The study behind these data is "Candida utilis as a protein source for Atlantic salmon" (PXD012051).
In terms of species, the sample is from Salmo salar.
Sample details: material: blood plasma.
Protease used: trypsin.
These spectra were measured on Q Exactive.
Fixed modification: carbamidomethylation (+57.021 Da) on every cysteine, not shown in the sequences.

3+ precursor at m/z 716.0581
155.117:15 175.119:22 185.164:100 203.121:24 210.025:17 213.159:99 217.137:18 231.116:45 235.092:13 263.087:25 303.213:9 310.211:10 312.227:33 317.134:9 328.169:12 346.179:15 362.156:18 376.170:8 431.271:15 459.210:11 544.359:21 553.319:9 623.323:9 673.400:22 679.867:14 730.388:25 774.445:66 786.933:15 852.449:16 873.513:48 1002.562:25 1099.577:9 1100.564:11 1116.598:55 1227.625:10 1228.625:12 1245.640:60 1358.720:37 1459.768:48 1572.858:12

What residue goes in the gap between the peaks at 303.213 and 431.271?
For a gap of 128.058, the match is glutamine (Q), with residue mass 128.059.

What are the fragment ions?
a2 = 185.164 | b2 = 213.159 | y6 = 774.445 | y10 = 1245.640 | y9 = 1116.598 | y7 = 873.513 | y12 = 1459.768 | internal VM = 231.116 | y11 = 1358.720 | b3 = 312.227 | y12++ = 730.388 | internal MM = 263.087 | y8 = 1002.562 | internal VM-CO = 203.121 | y1 = 175.119 | y5 = 673.400 | y4 = 544.359 | internal VMM = 362.156 | y14++ = 852.449 | y3 = 431.271 | y13++ = 786.933 | internal MIT = 346.179 | y11++ = 679.867 | internal MM-CO = 235.092 | y13 = 1572.858 | internal MIT-H2O = 328.169 | y10-H2O 13C = 1228.625 | internal EVTE = 459.210 | y10-H2O = 1227.625 | y9-NH3 = 1099.577 | y10++ = 623.323 | y2 = 303.213 | internal MMI = 376.170

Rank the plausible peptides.
IVVMMITLENEVTELQKR
Chance of being right: 99%

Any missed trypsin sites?
Missed cleavage count: 1; located after K17.

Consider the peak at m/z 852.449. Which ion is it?
The peak at m/z 852.449 comes from y14++, that is, the last 14 residues (MITLENEVTELQKR), charge 2+.